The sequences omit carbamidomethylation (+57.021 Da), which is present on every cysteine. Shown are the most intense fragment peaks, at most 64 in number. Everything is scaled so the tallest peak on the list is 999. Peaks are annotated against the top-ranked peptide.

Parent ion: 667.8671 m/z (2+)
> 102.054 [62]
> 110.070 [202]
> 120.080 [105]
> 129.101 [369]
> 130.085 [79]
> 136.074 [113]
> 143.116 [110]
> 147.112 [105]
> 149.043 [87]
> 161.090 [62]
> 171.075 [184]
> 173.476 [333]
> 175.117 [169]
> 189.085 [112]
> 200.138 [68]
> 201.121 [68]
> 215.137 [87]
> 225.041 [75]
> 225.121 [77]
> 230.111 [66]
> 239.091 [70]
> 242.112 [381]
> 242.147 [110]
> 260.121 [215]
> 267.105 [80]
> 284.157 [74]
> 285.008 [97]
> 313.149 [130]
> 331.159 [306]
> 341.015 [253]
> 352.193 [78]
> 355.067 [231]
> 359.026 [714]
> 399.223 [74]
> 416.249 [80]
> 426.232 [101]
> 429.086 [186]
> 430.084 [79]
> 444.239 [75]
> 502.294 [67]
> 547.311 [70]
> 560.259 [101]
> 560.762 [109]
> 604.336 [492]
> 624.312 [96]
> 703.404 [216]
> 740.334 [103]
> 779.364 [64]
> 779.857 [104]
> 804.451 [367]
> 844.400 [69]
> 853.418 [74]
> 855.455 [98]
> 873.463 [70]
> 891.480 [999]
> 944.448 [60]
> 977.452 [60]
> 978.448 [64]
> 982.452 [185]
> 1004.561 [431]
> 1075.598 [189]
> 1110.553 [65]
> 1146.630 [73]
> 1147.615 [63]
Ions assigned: y1 +R 175.117, y5 547.311, y6 +G 604.336, y7 +V 703.404, y8 +T 804.451, y9 +S 891.480, y10 +L 1004.561, y11 +A 1075.598, y12 +A 1146.630, b2 +TS 189.085, b3 +A 260.121, b4 +A 331.159, b5 +L 444.239, y9-H2O 873.463, b2-H2O 171.075, b3-H2O 242.112, b4-H2O 313.149, b5-H2O 426.232, a2 161.090, a5 416.249, internal-LS 201.121, internal-SAA 230.111
Potential peptides:
  TSAALSTVGTAISR	firm, 99%
Mods: none
Chemical formula: C55H99N17O21
Calculated monoisotopic mass: 1333.7201 Da
Error: -0.4 ppm
Intensity explained: 48%
Bonds covered: 9 of 13
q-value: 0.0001
Measured neutral mass: 1333.720 Da

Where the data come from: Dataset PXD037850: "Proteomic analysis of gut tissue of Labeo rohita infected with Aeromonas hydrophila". The sample under study is from Labeo rohita. The proteins were cleaved with trypsin. The spectra come from Orbitrap Fusion, and fragmentation was by HCD.